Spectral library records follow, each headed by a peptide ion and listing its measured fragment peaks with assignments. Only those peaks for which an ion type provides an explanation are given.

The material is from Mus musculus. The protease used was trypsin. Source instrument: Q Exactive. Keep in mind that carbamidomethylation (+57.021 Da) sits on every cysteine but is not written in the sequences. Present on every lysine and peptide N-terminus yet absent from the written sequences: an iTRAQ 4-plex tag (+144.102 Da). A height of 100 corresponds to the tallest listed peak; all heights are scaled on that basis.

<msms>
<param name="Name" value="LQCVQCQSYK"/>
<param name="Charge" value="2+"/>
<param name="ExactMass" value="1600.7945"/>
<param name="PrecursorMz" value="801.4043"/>
<MZ>101.071 133.043 136.076 145.109 228.134 230.198 232.111 258.193 260.106 289.096 291.215 358.117 358.257 376.129 386.252 388.165 417.156 454.278 518.288 523.299 541.310 546.283 617.357 645.351 651.358 652.343 669.370 773.409 812.372 829.400 933.443 939.445 940.434 957.458 1056.529 1216.558 1327.592 1344.618</MZ>
<rel>6.2 7.9 10.6 85.9 5.8 22.9 12.8 38.1 7.6 26.5 100.0 6.5 7.7 5.8 31.1 20.6 4.9 68.6 31.4 8.8 63.8 47.5 11.0 26.9 8.3 29.4 18.2 21.5 6.5 40.9 4.7 9.4 25.8 20.9 12.3 11.7 8.1 7.1</rel>
<label>"Imm-Q" "Imm-C(cam)" "Imm-Y" "cleaved tag" "internal VQ" "a1" "internal CV-CO" "b1" "internal CV" "internal QC" "y1" "internal CQS-H2O" "a2" "internal CQS" "b2" "internal QCV" "internal QCQ" "y2" "a3" "y3-H2O" "y3" "b3" "a4" "b4" "y4-H2O" "y4-NH3" "y4" "b5" "y5-NH3" "y5" "b6" "y6-H2O" "y6-NH3" "y6" "y7" "y8" "y9-NH3" "y9"</label>
</msms>
How sure: confident

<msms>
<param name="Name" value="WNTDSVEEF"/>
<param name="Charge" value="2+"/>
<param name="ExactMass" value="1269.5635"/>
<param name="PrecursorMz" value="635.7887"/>
<MZ>102.055 120.081 145.109 159.091 166.086 277.118 331.189 445.231 528.269 661.306 730.328 748.339 829.397 847.409 976.452</MZ>
<rel>33.6 100.0 56.3 12.9 87.3 66.7 18.3 17.7 8.7 81.9 72.7 72.3 32.2 12.5 18.6</rel>
<label>"Imm-E" "Imm-F" "cleaved tag" "Imm-W" "y1" "y2-H2O" "b1" "b2" "b3-H2O" "b4" "b5-H2O" "b5" "b6-H2O" "b6" "b7"</label>
</msms>
How sure: confident

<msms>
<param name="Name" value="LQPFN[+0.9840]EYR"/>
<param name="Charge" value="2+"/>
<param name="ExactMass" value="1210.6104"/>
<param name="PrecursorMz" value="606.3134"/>
<MZ>120.081 136.076 145.108 158.092 175.119 230.198 258.194 321.156 338.182 358.257 386.252 449.215 450.197 467.225 468.714 483.305 489.198 564.242 565.225 582.252 729.314 745.402 808.359 809.348 826.371 936.421 937.406 954.431</MZ>
<rel>18.2 27.7 38.3 16.8 48.3 12.8 26.8 15.3 75.0 7.2 19.0 8.5 3.9 100.0 3.9 7.1 7.8 6.1 10.5 51.9 10.0 4.6 3.8 10.3 65.4 8.7 25.9 12.8</rel>
<label>"Imm-F" "Imm-Y" "cleaved tag" "y1-NH3" "y1" "a1" "b1" "y2-NH3" "y2" "a2" "b2" "y3-H2O" "y3-NH3" "y3" "y7-H2O²⁺" "b3" "internal PFN[+0.9840]E" "y4-H2O" "y4-NH3" "y4" "y5" "b5" "y6-H2O" "y6-NH3" "y6" "y7-H2O" "y7-NH3" "y7"</label>
</msms>
How sure: confident

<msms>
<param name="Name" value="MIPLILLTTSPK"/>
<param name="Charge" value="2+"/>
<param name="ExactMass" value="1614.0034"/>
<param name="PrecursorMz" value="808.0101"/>
<MZ>145.108 183.149 211.144 248.155 276.151 291.216 324.228 388.267 389.234 437.313 475.298 550.396 576.348 599.371 677.395 712.458 790.481 903.567 1226.786</MZ>
<rel>29.8 15.9 41.3 21.1 49.6 20.4 26.1 100.0 38.7 18.2 24.3 10.7 12.1 22.1 15.1 9.2 16.1 9.2 9.2</rel>
<label>"cleaved tag" "internal IP-CO" "internal IP" "a1" "b1" "y1" "internal IPL" "y2" "b2" "internal IPLI" "y3" "internal PLILL" "y4" "b4" "y5" "b5" "y6" "y7" "y10"</label>
</msms>
How sure: confident

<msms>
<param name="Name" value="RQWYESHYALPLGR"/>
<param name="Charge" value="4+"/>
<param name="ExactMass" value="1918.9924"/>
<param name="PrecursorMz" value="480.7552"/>
<MZ>102.055 110.071 136.076 145.108 158.093 159.092 175.119 183.149 211.144 215.114 221.642 232.141 328.198 345.225 377.853 389.709 424.267 425.250 442.277 454.231 488.742 497.748 555.362 557.272 566.277 626.399 879.461 907.456 966.493 976.477 994.488</MZ>
<rel>6.0 68.1 100.0 9.1 8.6 5.8 24.2 18.2 10.4 6.8 12.2 11.0 6.1 18.9 7.0 5.2 6.9 12.8 82.5 22.1 11.9 33.3 16.9 15.4 28.5 22.8 5.0 18.1 9.4 19.2 27.1</rel>
<label>"Imm-E" "Imm-H" "Imm-Y" "cleaved tag" "y1-NH3" "Imm-W" "y1" "internal LP-CO" "internal LP" "y2-NH3" "y4²⁺" "y2" "y3-NH3" "y3" "b7³⁺" "b4²⁺" "y4-H2O" "y4-NH3" "y4" "b5²⁺" "b6-H2O²⁺" "b6²⁺" "y5" "b7-H2O²⁺" "b7²⁺" "y6" "a5" "b5" "a6" "b6-H2O" "b6"</label>
</msms>
How sure: confident

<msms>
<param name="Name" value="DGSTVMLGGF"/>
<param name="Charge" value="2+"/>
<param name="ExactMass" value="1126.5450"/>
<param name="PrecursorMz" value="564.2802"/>
<MZ>104.053 120.081 145.109 166.086 171.113 217.137 223.108 228.134 245.131 260.136 280.129 302.153 386.179 393.212 404.190 477.241 487.227 505.238 576.311 586.296 604.306 707.352 717.336 735.347 820.440 848.431 905.454</MZ>
<rel>12.0 67.4 4.5 97.2 7.6 10.1 38.7 7.5 4.0 4.7 10.3 3.2 5.9 3.1 10.1 5.3 46.8 42.4 23.0 51.9 100.0 10.2 4.3 61.8 2.5 4.4 3.9</rel>
<label>"Imm-M" "Imm-F" "cleaved tag" "y1" "internal LG" "internal ML-CO" "y2" "internal LGG" "internal ML" "b1" "y3" "internal MLG" "b3-H2O" "y4" "b3" "a4" "b4-H2O" "b4" "a5" "b5-H2O" "b5" "a6" "b6-H2O" "b6" "a7" "b7" "b8"</label>
</msms>
How sure: confident